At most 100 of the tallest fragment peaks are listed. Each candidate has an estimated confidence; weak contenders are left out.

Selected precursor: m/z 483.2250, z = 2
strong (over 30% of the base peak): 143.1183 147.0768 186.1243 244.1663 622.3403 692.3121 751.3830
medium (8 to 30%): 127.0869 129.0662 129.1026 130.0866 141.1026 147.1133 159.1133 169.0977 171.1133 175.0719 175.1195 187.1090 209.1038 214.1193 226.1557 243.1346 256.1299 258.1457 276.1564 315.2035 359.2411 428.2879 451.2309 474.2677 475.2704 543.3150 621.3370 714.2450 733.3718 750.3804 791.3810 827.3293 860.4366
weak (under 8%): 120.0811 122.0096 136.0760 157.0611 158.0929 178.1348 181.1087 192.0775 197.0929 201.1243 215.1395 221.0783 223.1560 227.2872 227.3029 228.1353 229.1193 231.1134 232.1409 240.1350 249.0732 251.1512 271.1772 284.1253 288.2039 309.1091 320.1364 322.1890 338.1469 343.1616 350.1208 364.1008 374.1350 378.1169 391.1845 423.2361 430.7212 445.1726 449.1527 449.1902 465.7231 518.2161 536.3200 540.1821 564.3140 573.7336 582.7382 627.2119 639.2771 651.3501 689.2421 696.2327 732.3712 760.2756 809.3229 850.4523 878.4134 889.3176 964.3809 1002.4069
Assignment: SSVC[+45.9877]DIAPK
Estimated confidence: secure
Mods: methylthio (MMTS) blocking on C4
Chemical formula: C39H68N10O14S2
Matched intensity: 29%
Bond coverage: 8 of 8
Observed mass: 964.435 Da
Order not shown by the fragments: none
Marked peaks: y1-18 = 129.1026, y1-17 = 130.0866, a2 = 147.0768, y1 = 147.1133, b2-18 = 157.0611, b2 = 175.0719, y2-18 = 226.1557, y2 = 244.1663, b3-18 = 256.1299, y3 = 315.2035, y6-17^2+ = 338.1469, int(VC[+45.9877]D) = 364.1008, int(C[+45.9877]DI) = 378.1169, y4 = 428.2879, int(C[+45.9877]DIA) = 449.1527, y5 = 543.3150, y6 = 692.3121, y7 = 791.3810, y8 = 878.4134

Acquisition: The origin of the sample is Arabidopsis thaliana. The sample: strain: Col-0; material: seedlings, 7-day-old; extract: streptavidin pull-down of biotinylated proteins, on-bead trypsin digest. Digestion protease: trypsin. Acquisition: HCD on Orbitrap Exploris 480.